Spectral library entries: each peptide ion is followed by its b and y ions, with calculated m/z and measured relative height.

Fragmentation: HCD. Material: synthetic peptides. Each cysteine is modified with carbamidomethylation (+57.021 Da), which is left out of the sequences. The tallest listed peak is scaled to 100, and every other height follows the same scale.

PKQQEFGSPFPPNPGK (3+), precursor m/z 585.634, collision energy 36
[147.113, 5] "y1"
[204.134, 2] "y2"
[226.155, 6] "b2"
[301.187, 21] "y3"
[305.171, 17] "y6²⁺"
[354.214, 2] "b3"
[415.230, 3] "y4"
[427.232, 2] "y8²⁺"
[451.722, 1] "b8²⁺"
[500.248, 1] "b9²⁺"
[512.283, 17] "y5"
[609.336, 100] "y6"
[756.404, 7] "y7"
[758.383, 3] "b6"
[815.405, 3] "b7"
[853.457, 7] "y8"
[902.437, 10] "b8"
[1146.558, 2] "b10"

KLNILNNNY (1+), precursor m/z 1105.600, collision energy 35
[242.186, 17] "b2"
[296.124, 14] "y2"
[356.229, 37] "b3"
[469.313, 100] "b4"
[582.397, 86] "b5"
[637.294, 7] "y5"
[696.440, 25] "b6"
[810.483, 18] "b7"
[924.526, 18] "b8"

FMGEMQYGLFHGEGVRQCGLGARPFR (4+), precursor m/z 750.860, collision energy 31
[175.119, 10] "y1"
[279.116, 31] "b2"
[336.138, 22] "b3"
[419.240, 4] "y3"
[465.180, 21] "b4"
[491.933, 6] "y13³⁺"
[553.955, 8] "y15³⁺"
[596.221, 3] "b5"
[599.641, 17] "y16³⁺"
[648.664, 25] "y17³⁺"
[659.352, 5] "y11²⁺"
[686.359, 14] "y18³⁺"
[705.366, 87] "y19³⁺"
[737.396, 10] "y13²⁺"
[759.720, 96] "y20³⁺"
[802.406, 43] "y21³⁺"
[830.428, 14] "y15²⁺"
[846.086, 54] "y22³⁺"
[889.101, 8] "y23³⁺"
[898.958, 13] "y16²⁺"
[908.108, 100] "y24³⁺"
[951.788, 9] "y25³⁺"
[972.492, 5] "y17²⁺"
[1057.545, 9] "y19²⁺"
[1139.077, 6] "y20²⁺"

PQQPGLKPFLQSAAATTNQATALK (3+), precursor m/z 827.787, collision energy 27
[147.113, 6] "y1"
[226.119, 80] "b2"
[260.197, 7] "y2"
[331.234, 8] "y3"
[354.177, 100] "b3"
[432.282, 10] "y4"
[451.230, 3] "b4"
[474.261, 3] "y9²⁺"
[497.279, 2] "b9²⁺"
[503.319, 7] "y5"
[508.251, 4] "b5"
[509.780, 2] "y10²⁺"
[545.299, 1] "y11²⁺"
[553.821, 3] "b10²⁺"
[617.851, 6] "b11²⁺"
[621.336, 24] "b6"
[631.377, 5] "y6"
[661.367, 6] "b12²⁺"
[696.885, 11] "b13²⁺"
[732.404, 15] "b14²⁺"
[745.420, 15] "y7"
[749.430, 9] "b7"
[767.922, 8] "b15²⁺"
[818.439, 5] "y16²⁺"
[818.446, 5] "b16²⁺"
[846.468, 24] "y8"
[846.483, 24] "b8"
[866.965, 5] "y17²⁺"
[868.970, 2] "b17²⁺"
[925.992, 3] "b18²⁺"
[931.013, 6] "y18²⁺"
[947.516, 47] "y9"
[987.555, 2] "y19²⁺"
[990.021, 3] "b19²⁺"
[993.552, 2] "b9"
[1016.065, 5] "y20²⁺"
[1018.553, 47] "y10"
[1025.539, 1] "b20²⁺"
[1064.592, 66] "y21²⁺"
[1089.590, 51] "y11"
[1106.636, 7] "b10"
[1128.621, 8] "y22²⁺"
[1160.627, 17] "y12"
[1192.650, 1] "y23²⁺"
[1234.694, 4] "b11"
[1247.659, 26] "y13"
[1321.726, 1] "b12"
[1375.718, 6] "y14"
[1392.763, 1] "b13"
[1732.923, 8] "y17"

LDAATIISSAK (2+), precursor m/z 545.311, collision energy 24
[147.113, 17] "y1"
[229.118, 87] "b2"
[300.155, 59] "b3"
[305.182, 5] "y3"
[371.193, 23] "b4"
[392.214, 16] "y4"
[472.240, 9] "b5"
[505.298, 32] "y5"
[585.324, 10] "b6"
[618.382, 33] "y6"
[719.430, 82] "y7"
[790.467, 46] "y8"
[861.504, 100] "y9"
[976.531, 41] "y10"

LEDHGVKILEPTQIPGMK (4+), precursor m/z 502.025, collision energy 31
[147.113, 14] "y1"
[216.617, 15] "y4²⁺"
[243.134, 9] "b2"
[278.153, 9] "y2"
[335.175, 13] "y3"
[358.161, 1] "b3"
[390.206, 1] "b7²⁺"
[411.228, 5] "b11³⁺"
[432.228, 100] "y4"
[444.910, 5] "b12³⁺"
[446.748, 1] "b8²⁺"
[495.220, 2] "b4"
[503.290, 3] "b9²⁺"
[545.312, 16] "y5"
[552.241, 4] "b5"
[567.811, 14] "b10²⁺"
[616.338, 4] "b11²⁺"
[620.329, 1] "b17³⁺"
[651.310, 12] "b6"
[666.862, 12] "b12²⁺"
[673.370, 11] "y6"
[730.891, 7] "b13²⁺"
[774.418, 5] "y7"
[779.405, 4] "b7"
[892.489, 4] "b8"
[1005.573, 3] "b9"
[1134.615, 7] "b10"

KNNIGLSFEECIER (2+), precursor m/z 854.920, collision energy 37
[175.119, 32] "y1"
[243.145, 9] "b2"
[304.162, 9] "y2"
[357.188, 9] "b3"
[417.246, 3] "y3"
[470.272, 2] "b4"
[577.276, 17] "y4"
[706.319, 18] "y5"
[835.361, 11] "y6"
[982.430, 19] "y7"
[1069.462, 48] "y8"
[1182.546, 17] "y9"
[1239.567, 100] "y10"
[1352.651, 21] "y11"
[1466.694, 16] "y12"
[1580.737, 16] "y13"

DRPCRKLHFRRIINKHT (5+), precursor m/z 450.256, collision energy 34
[120.066, 100] "y1"
[129.066, 3] "y2²⁺"
[257.124, 19] "y2"
[272.135, 14] "b2"
[343.164, 12] "b5²⁺"
[355.191, 17] "b8³⁺"
[395.572, 2] "y9³⁺"
[441.258, 30] "y10³⁺"
[508.281, 7] "b11³⁺"
[583.670, 7] "b13³⁺"
[612.346, 4] "y5"
[621.685, 18] "b14³⁺"
[659.379, 19] "y15³⁺"
[664.383, 26] "b15³⁺"

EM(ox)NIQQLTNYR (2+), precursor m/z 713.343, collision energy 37
[175.119, 34] "y1"
[277.085, 39] "b2"
[338.182, 24] "y2"
[391.128, 24] "b3"
[452.225, 25] "y3"
[504.212, 5] "b4"
[553.273, 59] "y4"
[666.357, 51] "y5"
[794.416, 63] "y6"
[922.474, 100] "y7"
[1035.558, 18] "y8"
[1149.601, 30] "y9"